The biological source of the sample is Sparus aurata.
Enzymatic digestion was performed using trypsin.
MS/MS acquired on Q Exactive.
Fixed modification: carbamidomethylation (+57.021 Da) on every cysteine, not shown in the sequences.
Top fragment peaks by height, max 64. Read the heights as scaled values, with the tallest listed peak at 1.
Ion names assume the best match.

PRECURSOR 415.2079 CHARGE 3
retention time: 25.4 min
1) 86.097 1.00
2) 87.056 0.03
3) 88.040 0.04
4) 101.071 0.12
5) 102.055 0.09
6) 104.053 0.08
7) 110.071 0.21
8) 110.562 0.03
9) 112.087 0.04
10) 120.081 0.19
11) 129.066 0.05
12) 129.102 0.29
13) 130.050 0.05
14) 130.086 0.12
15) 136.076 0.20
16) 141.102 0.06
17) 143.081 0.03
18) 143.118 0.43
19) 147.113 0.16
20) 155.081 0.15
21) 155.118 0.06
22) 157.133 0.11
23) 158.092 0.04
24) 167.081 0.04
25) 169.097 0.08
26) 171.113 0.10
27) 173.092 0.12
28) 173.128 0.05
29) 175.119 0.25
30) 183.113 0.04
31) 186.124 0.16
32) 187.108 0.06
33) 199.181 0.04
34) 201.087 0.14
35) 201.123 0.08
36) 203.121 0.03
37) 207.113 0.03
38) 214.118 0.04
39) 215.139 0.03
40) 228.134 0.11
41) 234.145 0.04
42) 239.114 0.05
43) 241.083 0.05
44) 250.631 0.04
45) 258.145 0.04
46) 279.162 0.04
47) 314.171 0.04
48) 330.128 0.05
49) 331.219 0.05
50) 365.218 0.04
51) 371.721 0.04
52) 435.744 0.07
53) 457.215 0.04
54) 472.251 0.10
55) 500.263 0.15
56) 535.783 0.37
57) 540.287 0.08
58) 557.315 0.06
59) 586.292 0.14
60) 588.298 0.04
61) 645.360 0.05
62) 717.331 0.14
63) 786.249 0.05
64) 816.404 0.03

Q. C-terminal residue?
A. Lysine, written K.

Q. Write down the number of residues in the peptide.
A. Number of residues: 11.

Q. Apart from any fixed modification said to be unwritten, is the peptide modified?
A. None to report.

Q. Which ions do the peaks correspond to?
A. 147.113 [y1 +K], 234.145 [y2 +S], 472.251 [y4 +TH], 586.292 [y5 +N], 717.331 [y6 +M], 816.404 [y7 +V], 201.087 [b2 +EA], 314.171 [b3 +L], 129.102 [y1-H2O], 130.086 [y1-NH3], 457.215 [y8-NH3^2], 102.055 [a1], 173.092 [a2], 86.097 [immonium L/I], 87.056 [immonium N], 104.053 [immonium M], 110.071 [immonium H]

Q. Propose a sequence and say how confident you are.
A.
1) EALNVMNTHSK: 99%

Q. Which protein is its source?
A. Signal recognition particle subunit SRP72 (SRP72, A0A671UWD8), residues 60 to 70.

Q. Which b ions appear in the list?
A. b2 and b3.